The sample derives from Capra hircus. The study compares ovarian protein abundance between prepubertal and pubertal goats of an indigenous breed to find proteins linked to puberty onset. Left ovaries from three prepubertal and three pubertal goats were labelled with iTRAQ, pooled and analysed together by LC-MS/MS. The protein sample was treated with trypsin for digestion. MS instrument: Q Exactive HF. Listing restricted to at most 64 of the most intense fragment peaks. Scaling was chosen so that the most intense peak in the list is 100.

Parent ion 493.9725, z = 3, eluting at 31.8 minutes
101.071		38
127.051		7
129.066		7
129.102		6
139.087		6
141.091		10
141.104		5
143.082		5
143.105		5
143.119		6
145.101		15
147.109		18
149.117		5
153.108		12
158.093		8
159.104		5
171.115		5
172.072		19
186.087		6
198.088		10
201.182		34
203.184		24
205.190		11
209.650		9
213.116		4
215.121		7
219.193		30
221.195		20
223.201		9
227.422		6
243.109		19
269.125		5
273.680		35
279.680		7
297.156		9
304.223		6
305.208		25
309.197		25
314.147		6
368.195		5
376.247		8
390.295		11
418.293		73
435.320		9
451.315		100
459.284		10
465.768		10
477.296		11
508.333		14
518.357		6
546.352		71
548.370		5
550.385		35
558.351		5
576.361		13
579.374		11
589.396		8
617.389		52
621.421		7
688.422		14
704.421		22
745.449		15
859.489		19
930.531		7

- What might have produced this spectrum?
  (itraq8)-LQAAGNAVK(itraq8) - 99%

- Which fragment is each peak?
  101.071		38 Imm-Q
127.051		7 unknown
129.066		7 int. AG
129.102		6 unknown
139.087		6 unknown
141.091		10 unknown
141.104		5 unknown
143.082		5 int. AA
143.105		5 unknown
143.119		6 unknown
145.101		15 unknown
147.109		18 unknown
149.117		5 unknown
153.108		12 unknown
158.093		8 int. NA-CO
159.104		5 unknown
171.115		5 unknown
172.072		19 int. GN
186.087		6 int. NA
198.088		10 unknown
201.182		34 unknown
203.184		24 unknown
205.190		11 unknown
209.650		9 unknown
213.116		4 unknown
215.121		7 unknown
219.193		30 unknown
221.195		20 unknown
223.201		9 unknown
227.422		6 unknown
243.109		19 int. AGN
269.125		5 unknown
273.680		35 unknown
279.680		7 unknown
297.156		9 unknown
304.223		6 unknown
305.208		25 cleaved tag
309.197		25 unknown
314.147		6 int. AAGN
368.195		5 unknown
376.247		8 unknown
390.295		11 a1
418.293		73 b1
435.320		9 unknown
451.315		100 y1
459.284		10 unknown
465.768		10 unknown
477.296		11 unknown
508.333		14 unknown
518.357		6 a2
546.352		71 b2
548.370		5 unknown
550.385		35 y2
558.351		5 unknown
576.361		13 unknown
579.374		11 unknown
589.396		8 a3
617.389		52 b3
621.421		7 y3
688.422		14 b4
704.421		22 unknown
745.449		15 b5
859.489		19 b6
930.531		7 b7